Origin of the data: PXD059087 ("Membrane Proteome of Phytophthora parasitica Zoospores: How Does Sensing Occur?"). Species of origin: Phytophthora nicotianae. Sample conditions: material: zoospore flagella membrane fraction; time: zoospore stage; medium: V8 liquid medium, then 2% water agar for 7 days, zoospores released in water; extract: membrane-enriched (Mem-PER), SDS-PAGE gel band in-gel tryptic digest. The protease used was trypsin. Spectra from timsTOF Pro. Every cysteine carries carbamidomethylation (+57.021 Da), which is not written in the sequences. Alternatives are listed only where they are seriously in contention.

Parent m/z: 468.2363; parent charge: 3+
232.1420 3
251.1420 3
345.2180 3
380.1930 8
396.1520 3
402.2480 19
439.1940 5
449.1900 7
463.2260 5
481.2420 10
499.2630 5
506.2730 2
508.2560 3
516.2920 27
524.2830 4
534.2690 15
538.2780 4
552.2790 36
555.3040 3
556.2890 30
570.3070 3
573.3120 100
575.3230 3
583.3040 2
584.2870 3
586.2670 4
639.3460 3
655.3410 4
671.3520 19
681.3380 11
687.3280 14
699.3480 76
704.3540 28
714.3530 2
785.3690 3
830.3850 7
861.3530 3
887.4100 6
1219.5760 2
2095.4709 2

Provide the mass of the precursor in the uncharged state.
Using (m/z − 1.00728) × 3, the mass is 1401.687 Da.

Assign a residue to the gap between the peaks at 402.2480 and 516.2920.
The interval measures 114.0440 and matches asparagine (N), residue mass 114.0429.

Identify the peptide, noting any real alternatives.
LHETAFMGNGLGR
Chance of being right: 0.98
Other possibilities: none in contention

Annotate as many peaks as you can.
{"232.1420": "y2", "380.1930": "b3", "402.2480": "y4", "439.1940": "internal HETA", "463.2260": "b4-H2O", "481.2420": "b4", "499.2630": "y5-NH3", "516.2920": "y5", "524.2830": "a5", "534.2690": "b5-H2O", "552.2790": "b5", "556.2890": "y6-NH3", "573.3120": "y6", "671.3520": "a6", "681.3380": "b6-H2O", "687.3280": "y7-NH3", "699.3480": "b6", "704.3540": "y7", "830.3850": "b7", "887.4100": "b8"}

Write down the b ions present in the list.
b3, b4, b5, b6, b7 and b8.

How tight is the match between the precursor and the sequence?
The theoretical m/z is 468.2347, which gives an error of +3.4 ppm.

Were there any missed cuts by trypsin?
None.

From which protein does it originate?
mitochondrial processing peptidase (L915_07832, W2GXQ1), residues 175 to 187; the same sequence is also encoded elsewhere (other genes: 1).